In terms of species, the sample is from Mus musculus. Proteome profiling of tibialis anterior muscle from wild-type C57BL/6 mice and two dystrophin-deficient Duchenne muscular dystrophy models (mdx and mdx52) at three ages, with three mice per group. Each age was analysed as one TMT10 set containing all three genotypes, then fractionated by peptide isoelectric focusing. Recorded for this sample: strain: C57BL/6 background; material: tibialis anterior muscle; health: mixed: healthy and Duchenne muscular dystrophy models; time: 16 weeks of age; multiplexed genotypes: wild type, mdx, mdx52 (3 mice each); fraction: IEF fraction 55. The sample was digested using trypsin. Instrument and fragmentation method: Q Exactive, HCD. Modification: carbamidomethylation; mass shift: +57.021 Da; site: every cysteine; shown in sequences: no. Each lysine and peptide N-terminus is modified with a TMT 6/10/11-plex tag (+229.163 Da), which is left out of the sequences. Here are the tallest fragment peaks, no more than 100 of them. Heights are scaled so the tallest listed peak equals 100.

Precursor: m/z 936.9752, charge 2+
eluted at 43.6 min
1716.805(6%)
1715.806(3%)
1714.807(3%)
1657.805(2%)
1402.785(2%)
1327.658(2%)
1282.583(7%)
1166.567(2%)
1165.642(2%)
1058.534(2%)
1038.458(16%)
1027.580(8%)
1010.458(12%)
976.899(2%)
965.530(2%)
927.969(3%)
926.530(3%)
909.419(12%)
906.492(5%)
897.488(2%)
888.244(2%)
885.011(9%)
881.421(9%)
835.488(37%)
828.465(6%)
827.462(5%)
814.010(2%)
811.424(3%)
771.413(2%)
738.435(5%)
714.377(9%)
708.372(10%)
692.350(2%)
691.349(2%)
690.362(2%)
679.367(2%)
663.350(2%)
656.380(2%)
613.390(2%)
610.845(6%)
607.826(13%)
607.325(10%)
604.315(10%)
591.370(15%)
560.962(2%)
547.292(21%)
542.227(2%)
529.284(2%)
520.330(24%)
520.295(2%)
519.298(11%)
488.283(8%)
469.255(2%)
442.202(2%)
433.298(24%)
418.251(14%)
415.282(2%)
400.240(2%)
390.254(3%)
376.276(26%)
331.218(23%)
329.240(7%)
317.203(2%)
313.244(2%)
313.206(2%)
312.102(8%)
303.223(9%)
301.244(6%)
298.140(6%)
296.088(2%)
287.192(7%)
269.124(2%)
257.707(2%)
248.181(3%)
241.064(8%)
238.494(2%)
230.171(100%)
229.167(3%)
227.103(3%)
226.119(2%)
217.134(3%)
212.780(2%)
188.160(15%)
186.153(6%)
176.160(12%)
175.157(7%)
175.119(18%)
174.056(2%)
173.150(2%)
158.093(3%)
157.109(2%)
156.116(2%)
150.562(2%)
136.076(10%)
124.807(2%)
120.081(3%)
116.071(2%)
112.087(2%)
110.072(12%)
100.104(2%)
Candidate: TSEGSW[Dioxidation]EPFASGK [90%]
Formula: C77[13C]8H127N17[15N]2O28 | Explained intensity: 55% | Bond coverage: 12 of 12 | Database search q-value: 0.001 | Organism: Mus musculus | Observed mass: 1871.936 Da | Order taken from the database: none
Fragment annotation: immonium F at 120.081; tag ion at 230.171; a(1) at 303.223; b(1) at 331.218; y(1) at 376.276; a(2) at 390.254; b(2)-18 at 400.240; b(2) at 418.251; y(2) at 433.298; a(3) at 519.298; y(3) at 520.330; b(3)-18 at 529.284; b(3) at 547.292; y(4) at 591.370; b(4) at 604.315; a(5) at 663.350; b(5) at 691.349; y(5) at 738.435; y(6) at 835.488; a(6) at 881.421; b(6) at 909.419; p-18^2 at 927.969; a(7) at 1010.458; b(7) at 1038.458; b(9) at 1282.583